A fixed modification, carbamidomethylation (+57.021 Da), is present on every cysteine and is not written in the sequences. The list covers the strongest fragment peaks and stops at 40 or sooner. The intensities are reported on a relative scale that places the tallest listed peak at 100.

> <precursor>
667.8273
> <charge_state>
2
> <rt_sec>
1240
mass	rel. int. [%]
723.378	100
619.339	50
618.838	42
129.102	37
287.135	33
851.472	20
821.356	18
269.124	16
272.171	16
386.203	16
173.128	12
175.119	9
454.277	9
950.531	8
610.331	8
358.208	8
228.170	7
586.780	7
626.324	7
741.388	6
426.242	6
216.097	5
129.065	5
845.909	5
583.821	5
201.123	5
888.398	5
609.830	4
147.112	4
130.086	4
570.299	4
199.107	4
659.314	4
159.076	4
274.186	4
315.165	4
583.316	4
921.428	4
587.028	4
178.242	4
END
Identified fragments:
175.119,y1 +R
272.171,y2 +P
821.356,y7
159.076,b2 +AS
287.135,b3 +Q
386.203,b4 +V
454.277,y4-H3PO4
626.324,y6-H3PO4
723.378,y7-H3PO4
851.472,y8-H3PO4
426.242,y8-H3PO4++
583.316,y11-H3PO4++
269.124,b3-H2O
358.208,a4
618.838,p-H3PO4++
659.314,p-NH3++
216.097,int SQ
228.170,int VK
315.165,int SQV
583.821,y11-H3PO4++ isotope
619.339,p-H3PO4++ isotope
Candidate sequences:
  ASQVKPGDS[Phospho]LPR: 99%
Mods: phosphorylation on S9; Formula: C53H92N17O21P; Precursor mass error: +0.7 ppm; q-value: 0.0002; Protein: Alpha-2A adrenergic receptor (Adra2a, Q01338); Protein positions: 338-349; Organism: Mus musculus; Order not shown by the fragments: A1-S2, P6-L10

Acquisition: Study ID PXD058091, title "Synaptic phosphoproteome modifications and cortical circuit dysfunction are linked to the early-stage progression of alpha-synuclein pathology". The material is from Mus musculus. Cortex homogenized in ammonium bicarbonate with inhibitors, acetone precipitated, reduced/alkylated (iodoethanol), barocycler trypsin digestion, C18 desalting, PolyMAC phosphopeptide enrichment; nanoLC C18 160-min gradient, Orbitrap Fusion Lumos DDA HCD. The sample: strain: C57; material: sensorimotor cortex homogenate; treatment: alpha-synuclein preformed fibrils; time: 3 months post-injection; extract: phosphopeptide enrichment (PolyMAC). Proteolytic enzyme: trypsin. These are HCD spectra acquired on Orbitrap Fusion Lumos.